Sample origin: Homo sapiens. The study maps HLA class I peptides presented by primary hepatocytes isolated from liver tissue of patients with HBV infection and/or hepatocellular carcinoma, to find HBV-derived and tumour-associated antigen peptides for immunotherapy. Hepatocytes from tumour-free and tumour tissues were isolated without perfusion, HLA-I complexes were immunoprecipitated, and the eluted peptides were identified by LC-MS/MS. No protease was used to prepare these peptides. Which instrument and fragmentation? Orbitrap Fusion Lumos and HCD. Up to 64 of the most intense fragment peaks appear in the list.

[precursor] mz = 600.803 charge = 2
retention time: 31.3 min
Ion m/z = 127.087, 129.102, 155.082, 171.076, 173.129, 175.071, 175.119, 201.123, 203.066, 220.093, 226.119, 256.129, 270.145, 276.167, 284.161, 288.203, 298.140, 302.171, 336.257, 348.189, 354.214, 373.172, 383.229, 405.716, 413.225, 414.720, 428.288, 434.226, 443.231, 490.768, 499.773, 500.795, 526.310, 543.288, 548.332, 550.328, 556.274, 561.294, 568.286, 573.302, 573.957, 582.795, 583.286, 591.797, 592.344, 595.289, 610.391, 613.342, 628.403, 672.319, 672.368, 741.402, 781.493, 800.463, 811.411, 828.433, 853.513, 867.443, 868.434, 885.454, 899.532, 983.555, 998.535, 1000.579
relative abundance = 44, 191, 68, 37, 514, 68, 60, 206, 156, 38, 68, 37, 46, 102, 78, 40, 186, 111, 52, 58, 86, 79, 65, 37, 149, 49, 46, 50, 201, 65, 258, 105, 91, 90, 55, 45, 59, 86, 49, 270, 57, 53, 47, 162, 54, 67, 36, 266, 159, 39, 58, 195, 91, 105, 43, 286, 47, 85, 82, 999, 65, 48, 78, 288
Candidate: DSLGSQSLHTR (confident, 99%)
Mods: none; Formula: C48H81N17O19; Calculated monoisotopic mass: 1199.5895 Da; Explained intensity: 61%; Cleavages seen: 10 of 10
Interpreted peaks: 175.119 is y1; 276.167 is y2; 413.225 is y3; 526.310 is y4; 613.342 is y5; 741.402 is y6; 828.433 is y7; 414.720 is y7^2+; 885.454 is y8; 443.231 is y8^2+; 998.535 is y9; 499.773 is y9^2+; 543.288 is y10^2+; 203.066 is b2; 373.172 is b4; 811.411 is y7-NH3; 405.716 is y7-H2O^2+; 867.443 is y8-H2O; 868.434 is y8-NH3; 434.226 is y8-H2O^2+; 490.768 is y9-H2O^2+; 298.140 is b3-H2O; 175.071 is a2; 591.797 is p-H2O^2+; 173.129 is internal SL-CO; 201.123 is internal SL